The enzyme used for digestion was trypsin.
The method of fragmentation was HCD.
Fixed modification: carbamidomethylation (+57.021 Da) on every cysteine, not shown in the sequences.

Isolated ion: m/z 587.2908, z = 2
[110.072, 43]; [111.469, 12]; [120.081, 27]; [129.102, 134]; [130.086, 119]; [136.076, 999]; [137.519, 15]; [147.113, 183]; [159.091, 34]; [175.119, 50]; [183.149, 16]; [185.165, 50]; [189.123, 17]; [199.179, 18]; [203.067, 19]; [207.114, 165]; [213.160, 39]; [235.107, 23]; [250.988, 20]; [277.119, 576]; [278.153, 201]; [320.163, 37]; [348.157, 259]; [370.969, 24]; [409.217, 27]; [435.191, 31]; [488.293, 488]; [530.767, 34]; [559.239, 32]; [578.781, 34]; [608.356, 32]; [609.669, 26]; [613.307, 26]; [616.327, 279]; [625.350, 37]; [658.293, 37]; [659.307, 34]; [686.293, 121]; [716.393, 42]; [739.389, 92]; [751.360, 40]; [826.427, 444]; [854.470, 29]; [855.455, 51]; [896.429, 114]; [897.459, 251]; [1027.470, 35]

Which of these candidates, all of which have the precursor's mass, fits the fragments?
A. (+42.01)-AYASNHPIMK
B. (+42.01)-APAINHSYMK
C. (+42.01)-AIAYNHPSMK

(+42.01)-AYASNHPIMK, candidate A. Matching the b and y ions to the spectrum gives 14 for A, 5 for B and 5 for C.

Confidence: almost certain
Fragment matches:
- y1, 147.113
- y2, 278.153
- y4, 488.293
- y5, 625.350
- y6, 739.389
- y7, 826.427
- y8, 897.459
- y9(2+), 530.767
- b2, 277.119
- b3, 348.157
- b4, 435.191
- b6, 686.293
- b8, 896.429
- b9, 1027.470
- y1-18, 129.102
- y1-17, 130.086
- a3, 320.163
- a6, 658.293
- p-17(2+), 578.781
- int YA-28, 207.114
- int YA, 235.107
- immonium H, 110.072
- immonium Y, 136.076